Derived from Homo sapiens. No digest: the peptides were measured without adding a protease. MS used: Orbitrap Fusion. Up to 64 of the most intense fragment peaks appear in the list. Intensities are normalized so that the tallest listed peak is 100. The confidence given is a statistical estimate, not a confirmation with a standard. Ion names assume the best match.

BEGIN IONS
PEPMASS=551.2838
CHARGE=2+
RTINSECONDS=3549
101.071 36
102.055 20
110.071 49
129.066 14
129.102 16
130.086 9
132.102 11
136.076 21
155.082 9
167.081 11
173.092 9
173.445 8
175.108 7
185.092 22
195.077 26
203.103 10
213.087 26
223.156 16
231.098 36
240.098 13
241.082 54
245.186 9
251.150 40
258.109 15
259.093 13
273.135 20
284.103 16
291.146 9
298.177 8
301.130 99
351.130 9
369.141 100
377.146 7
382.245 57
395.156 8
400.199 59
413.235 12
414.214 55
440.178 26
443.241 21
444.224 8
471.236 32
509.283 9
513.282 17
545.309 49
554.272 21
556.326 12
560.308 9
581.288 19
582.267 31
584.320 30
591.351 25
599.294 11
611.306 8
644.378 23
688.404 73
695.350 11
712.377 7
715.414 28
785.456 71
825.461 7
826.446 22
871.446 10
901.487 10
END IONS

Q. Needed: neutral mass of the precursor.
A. With 1.00728 as the proton mass, (m/z − 1.00728) × 2 = 1100.553 Da.

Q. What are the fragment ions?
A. 132.102 (y1); 245.186 (y2); 382.245 (y3); 545.309 (y4); 644.378 (y5); 715.414 (y6); 259.093 (b2); 826.446 (y7-17); 241.082 (b2-18); 369.141 (b3-18); 440.178 (b4-18); 102.055 (a1); 231.098 (a2); 400.199 (internal VYH); 414.214 (internal YHL); 471.236 (internal AVYH); 513.282 (internal VYHL); 101.071 (Imm-Q); 110.071 (Imm-H); 136.076 (Imm-Y)

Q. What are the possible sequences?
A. {"EEQAVYHLL": "confident, 99%"}